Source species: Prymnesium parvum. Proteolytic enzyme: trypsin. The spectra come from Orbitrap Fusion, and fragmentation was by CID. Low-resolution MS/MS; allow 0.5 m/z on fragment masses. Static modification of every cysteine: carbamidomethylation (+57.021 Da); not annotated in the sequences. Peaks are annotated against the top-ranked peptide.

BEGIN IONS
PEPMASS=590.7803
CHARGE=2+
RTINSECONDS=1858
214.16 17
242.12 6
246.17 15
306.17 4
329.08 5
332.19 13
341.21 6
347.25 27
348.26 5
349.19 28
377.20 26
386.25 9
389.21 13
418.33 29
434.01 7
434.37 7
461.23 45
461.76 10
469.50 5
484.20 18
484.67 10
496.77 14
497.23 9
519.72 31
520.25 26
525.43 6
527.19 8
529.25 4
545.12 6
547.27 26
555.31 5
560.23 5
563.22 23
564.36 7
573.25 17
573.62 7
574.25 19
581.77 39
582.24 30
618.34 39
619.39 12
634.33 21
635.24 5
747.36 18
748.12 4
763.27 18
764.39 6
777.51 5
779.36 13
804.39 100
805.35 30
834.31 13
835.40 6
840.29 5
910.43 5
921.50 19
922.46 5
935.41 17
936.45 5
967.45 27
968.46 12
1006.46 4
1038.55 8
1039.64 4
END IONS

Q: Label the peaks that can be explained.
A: {"y8": 804.39, "y6": 618.34, "p-H2O^2": 581.77, "y10^2": 519.72, "y8 13C": 805.35, "y4": 418.33, "a4": 349.19, "y3": 347.25, "y9": 967.45, "b4": 377.20, "y5": 547.27, "b6": 563.22, "b7": 634.33, "y9^2": 484.20, "b8": 763.27, "y7": 747.36, "b10": 935.41, "b3": 214.16, "y2": 246.17, "b9": 834.31, "y9 13C": 968.46, "y6 13C": 619.39, "y10": 1038.55, "b6 13C": 564.36, "b8 13C": 764.39, "b9 13C": 835.40, "b10 13C": 936.45, "y11^2": 555.31, "b7 13C": 635.24, "b11": 1006.46, "y10 13C": 1039.64, "y5-H2O": 529.25}

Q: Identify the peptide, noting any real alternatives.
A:
  AAAYGEAEATAR, 99%

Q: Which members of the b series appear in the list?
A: b3, b4, b6, b7, b8, b9, b10 and b11.

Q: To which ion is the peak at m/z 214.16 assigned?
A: m/z 214.16 represents b3, namely the first 3 residues (AAA), charge 1+.

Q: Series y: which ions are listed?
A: y2, y3, y4, y5, y6, y7, y8, y9, y10 and y11.

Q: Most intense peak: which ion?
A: The ion y8 gives the peak at m/z 804.39; it corresponds to the last 8 residues (GEAEATAR), charge 1+.